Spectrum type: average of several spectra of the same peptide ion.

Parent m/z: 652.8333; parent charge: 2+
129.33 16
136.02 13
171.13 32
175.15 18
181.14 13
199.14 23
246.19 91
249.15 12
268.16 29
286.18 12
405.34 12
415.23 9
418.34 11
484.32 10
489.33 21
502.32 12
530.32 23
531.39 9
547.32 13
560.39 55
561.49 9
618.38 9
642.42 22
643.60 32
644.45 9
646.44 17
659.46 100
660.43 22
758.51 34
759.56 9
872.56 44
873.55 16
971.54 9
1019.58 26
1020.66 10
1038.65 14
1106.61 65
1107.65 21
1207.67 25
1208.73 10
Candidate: PTSFNVVAAGDAR (secure, 99%)
Monoisotopic mass: 1303.6521 Da | Share of listed intensity explained: 90%
Labelled peaks:
659.46	y7
246.19	y2
1106.61	y11
560.39	y6
872.56	y9
758.51	y8
171.13	a2
643.60	prec-H2O++
268.16	b3-H2O
1019.58	y10
1207.67	y12
199.14	b2
530.32	b5-NH3
660.43	y7 13C
642.42	y7-NH3
489.33	y5
1107.65	y11 13C
175.15	y1
646.44	b6
873.55	y9 13C
547.32	b5
181.14	b2-H2O
405.34	a4
286.18	b3
418.34	y4
1020.66	y10 13C
1208.73	y12 13C
759.56	y8 13C
531.39	b5-NH3 13C
415.23	b4-H2O
618.38	a6
561.49	y6 13C

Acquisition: Biological source: Zea mays. Fragmentation was carried out by HCD. Fragment m/z values are accurate only to about 0.5.